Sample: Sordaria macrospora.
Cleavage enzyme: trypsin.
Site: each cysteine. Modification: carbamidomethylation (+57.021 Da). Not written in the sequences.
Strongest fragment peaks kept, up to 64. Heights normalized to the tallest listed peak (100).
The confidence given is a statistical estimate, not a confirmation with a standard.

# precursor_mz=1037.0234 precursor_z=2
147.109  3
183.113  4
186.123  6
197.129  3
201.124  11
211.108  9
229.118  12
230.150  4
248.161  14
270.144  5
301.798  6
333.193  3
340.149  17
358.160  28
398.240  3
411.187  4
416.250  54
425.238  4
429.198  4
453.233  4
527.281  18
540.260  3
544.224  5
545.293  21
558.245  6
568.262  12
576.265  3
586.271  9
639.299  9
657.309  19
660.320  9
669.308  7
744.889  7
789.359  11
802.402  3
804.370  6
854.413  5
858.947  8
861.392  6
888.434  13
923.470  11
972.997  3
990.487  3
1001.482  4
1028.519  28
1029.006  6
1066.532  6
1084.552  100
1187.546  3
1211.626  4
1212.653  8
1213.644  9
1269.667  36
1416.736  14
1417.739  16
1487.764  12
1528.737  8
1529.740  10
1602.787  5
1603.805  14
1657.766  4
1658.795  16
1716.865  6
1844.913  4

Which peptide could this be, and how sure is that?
{"EVELDAFGKPVVEDEPATK": "99%"}

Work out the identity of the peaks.
1084.55 is y10, 416.25 is y4, 1269.67 is y12, 1028.52 is p-NH3²⁺, 358.16 is b3, 545.29 is y5, 657.31 is b6, 527.28 is y5-H2O, 340.15 is b3-H2O, 1417.74 is y13 13C, 1416.74 is y13, 248.16 is y2, 888.43 is y8, 229.12 is b2, 568.26 is b5-H2O, 1487.76 is y14, 789.36 is y7, 201.12 is a2, 1529.74 is b14 13C, 639.30 is b6-H2O, 586.27 is b5, 211.11 is b2-H2O, 660.32 is y6, 1528.74 is b14, 1212.65 is y11, 669.31 is int. PVVEDE, 186.12 is int. GK, 804.37 is b7, 1066.53 is y10-H2O, 861.39 is b8, 1602.79 is y15, 270.14 is int. PAT, 429.20 is int. ELDA, 425.24 is int. PVVE, 453.23 is b4-H2O, 230.15 is y2-H2O, 1844.91 is y17, 398.24 is y4-H2O, 197.13 is int. PV, 333.19 is int. FGK

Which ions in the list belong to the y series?
y2, y4, y5, y6, y7, y8, y10, y11, y12, y13, y14, y15 and y17.

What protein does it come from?
ABC transporter domain-containing protein (SMACR_05099, A0A8S8ZWU8), residues 26 to 44.

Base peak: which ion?
At m/z 1084.552: y10, corresponding to the last 10 residues (PVVEDEPATK), charge 1+.

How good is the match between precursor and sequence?
The calculated m/z comes out at 1037.0230, for an error of +0.4 ppm.